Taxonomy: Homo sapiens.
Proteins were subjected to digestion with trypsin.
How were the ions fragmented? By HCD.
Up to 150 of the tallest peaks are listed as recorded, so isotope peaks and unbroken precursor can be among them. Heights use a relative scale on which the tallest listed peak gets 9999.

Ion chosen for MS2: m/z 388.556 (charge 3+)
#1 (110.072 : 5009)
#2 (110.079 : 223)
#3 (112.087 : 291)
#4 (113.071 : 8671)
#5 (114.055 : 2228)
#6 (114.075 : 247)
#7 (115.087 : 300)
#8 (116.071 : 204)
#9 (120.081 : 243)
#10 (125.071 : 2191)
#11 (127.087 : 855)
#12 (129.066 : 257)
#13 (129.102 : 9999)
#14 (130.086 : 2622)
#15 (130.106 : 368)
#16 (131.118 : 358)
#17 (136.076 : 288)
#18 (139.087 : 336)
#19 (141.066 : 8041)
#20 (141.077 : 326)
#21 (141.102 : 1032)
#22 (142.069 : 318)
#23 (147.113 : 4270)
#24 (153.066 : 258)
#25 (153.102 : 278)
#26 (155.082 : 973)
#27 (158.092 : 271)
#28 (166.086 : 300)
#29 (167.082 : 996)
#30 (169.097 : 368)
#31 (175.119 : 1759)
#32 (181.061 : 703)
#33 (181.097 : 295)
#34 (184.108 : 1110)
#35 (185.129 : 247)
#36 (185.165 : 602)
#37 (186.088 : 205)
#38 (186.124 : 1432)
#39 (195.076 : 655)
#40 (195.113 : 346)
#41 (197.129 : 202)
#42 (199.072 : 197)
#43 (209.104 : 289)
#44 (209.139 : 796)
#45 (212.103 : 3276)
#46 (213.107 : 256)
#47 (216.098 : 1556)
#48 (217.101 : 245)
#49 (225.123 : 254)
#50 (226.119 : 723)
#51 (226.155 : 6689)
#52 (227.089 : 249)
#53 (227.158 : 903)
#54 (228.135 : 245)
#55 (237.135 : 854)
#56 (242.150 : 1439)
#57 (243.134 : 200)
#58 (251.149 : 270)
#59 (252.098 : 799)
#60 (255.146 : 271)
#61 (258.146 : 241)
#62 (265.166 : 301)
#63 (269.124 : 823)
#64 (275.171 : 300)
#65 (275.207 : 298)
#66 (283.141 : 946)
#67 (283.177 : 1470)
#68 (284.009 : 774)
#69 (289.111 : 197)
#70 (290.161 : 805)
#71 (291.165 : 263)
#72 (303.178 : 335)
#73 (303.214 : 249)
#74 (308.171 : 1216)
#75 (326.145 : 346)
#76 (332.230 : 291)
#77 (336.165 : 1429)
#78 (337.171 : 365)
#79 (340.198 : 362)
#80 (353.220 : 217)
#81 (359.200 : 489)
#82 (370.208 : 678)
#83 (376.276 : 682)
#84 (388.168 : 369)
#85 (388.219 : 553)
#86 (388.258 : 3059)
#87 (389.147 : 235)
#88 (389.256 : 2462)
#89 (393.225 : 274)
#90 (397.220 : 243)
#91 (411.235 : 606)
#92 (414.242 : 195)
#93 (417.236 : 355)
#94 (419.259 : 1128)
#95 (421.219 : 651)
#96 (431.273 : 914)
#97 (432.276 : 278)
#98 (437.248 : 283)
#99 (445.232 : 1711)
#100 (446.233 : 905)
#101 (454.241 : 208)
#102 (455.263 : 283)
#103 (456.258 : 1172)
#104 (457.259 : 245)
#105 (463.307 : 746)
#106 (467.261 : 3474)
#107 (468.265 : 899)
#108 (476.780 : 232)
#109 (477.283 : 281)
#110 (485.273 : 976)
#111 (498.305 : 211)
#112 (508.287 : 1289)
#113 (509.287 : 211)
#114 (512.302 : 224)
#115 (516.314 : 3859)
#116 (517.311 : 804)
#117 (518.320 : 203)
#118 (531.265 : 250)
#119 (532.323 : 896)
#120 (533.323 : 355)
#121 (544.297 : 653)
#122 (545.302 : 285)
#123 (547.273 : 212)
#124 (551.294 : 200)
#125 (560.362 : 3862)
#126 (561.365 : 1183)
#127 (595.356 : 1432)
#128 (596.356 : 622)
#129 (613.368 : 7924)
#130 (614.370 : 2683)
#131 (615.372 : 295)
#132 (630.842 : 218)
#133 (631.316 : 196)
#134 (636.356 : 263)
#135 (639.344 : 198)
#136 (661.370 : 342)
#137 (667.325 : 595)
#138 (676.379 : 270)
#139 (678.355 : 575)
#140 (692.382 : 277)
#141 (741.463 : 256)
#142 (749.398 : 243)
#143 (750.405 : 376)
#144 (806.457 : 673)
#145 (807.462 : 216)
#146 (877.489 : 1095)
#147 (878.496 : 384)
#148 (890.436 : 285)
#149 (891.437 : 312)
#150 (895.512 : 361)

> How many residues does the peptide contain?
The peptide has 12 residues.

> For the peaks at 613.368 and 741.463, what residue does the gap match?
The peaks are 128.095 apart, matching lysine (K) with residue mass 128.095.

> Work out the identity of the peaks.
147.113 y1 +K, 275.207 y2 +K, 332.230 y3 +G, 419.259 y4 +S, 516.314 y5 +P, 613.368 y6 +P, 741.463 y7 +K, 476.780 y10++ +GGP, 512.302 y11++ +A, 141.066 b1 +(carb)-P, 212.103 b2 +A, 269.124 b3 +G, 326.145 b4 +G, 551.294 b6 +PK, 445.232 b10++, 129.102 y1-H2O, 130.086 y1-NH3, 498.305 y5-H2O, 595.356 y6-H2O, 631.316 b7-NH3, 113.071 a1, 184.108 a2, 186.088 AGG internal, 283.141 AGGP internal, 283.177 GPK internal, 340.198 GGPK internal, 370.208 PSGK internal, 467.261 PPSGK internal, 114.075 a1 iso1, 130.106 y1-H2O iso1, 142.069 b1 iso1, 213.107 b2 iso1, 468.265 PPSGK internal iso1, 477.283 y10++ iso1, 596.356 y6-H2O iso1, 614.370 y6 iso1, 615.372 y6 iso2

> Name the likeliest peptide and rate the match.
1. (carb)-PAGGPKPPSGKK: 99%
Further peaks fit a co-eluting peptide: HVAHVLNDETQRK (4+), giving 237.135 b2, 303.214 y2, 308.171 b3, 431.273 y3, 532.323 y4, 544.297 b5, 890.436 y7